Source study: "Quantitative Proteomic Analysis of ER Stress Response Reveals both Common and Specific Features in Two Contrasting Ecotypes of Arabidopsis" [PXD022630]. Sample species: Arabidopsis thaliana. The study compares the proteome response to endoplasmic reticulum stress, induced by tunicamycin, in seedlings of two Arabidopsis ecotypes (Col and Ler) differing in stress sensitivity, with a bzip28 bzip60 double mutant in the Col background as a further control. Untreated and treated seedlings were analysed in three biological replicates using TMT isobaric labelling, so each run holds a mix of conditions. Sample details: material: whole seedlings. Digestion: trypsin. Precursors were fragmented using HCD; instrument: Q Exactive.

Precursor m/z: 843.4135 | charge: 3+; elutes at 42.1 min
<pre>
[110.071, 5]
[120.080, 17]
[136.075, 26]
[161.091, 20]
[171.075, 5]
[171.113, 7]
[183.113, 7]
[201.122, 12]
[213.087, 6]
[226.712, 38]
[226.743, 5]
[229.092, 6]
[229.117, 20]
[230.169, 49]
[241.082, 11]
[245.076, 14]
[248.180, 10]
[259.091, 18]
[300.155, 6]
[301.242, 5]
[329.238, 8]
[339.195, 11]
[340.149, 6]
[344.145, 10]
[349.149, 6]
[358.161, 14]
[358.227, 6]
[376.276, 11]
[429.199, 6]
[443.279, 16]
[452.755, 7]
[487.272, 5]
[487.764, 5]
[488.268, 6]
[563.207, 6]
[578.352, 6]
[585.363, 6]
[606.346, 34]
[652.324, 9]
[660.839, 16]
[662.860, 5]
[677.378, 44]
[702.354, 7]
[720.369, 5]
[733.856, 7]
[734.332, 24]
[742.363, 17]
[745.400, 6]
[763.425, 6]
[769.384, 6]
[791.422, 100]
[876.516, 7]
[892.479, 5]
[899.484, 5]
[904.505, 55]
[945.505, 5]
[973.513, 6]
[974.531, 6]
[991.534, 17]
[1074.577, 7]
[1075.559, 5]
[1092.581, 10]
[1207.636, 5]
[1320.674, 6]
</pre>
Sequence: (tmt)-VNYANISTNNYALDEVEEVAA
Conf.: confident
Modified residues: a TMT 6/10/11-plex tag on the N-terminus
Chemical formula: C107[13C]4H171N26[15N]O40
Mass error: -3.7 ppm
Share of listed intensity explained: 67%
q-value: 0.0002
Observed mass: 2527.219 Da
Order taken from the database: Y11-V19
Marked peaks:
mz,ion
136.075,immonium Y
161.091,y2
171.113,int VA
183.113,int IS-H2O
201.122,int IS
229.092,int NN
229.117,int LD
230.169,cleaved tag
241.082,int EE-H2O
245.076,int DE
259.091,int EE
300.155,int ALD
301.242,a1
329.238,b1
340.149,int LDE-H2O
344.145,int DEV
349.149,int NYA
358.161,int LDE
429.199,int ALDE
443.279,b2
578.352,a3
606.346,b3
677.378,b4
763.425,a5
791.422,b5
876.516,a6
904.505,b6
991.534,b7
1074.577,b8-H2O
1075.559,b8-NH3
1092.581,b8
1320.674,b10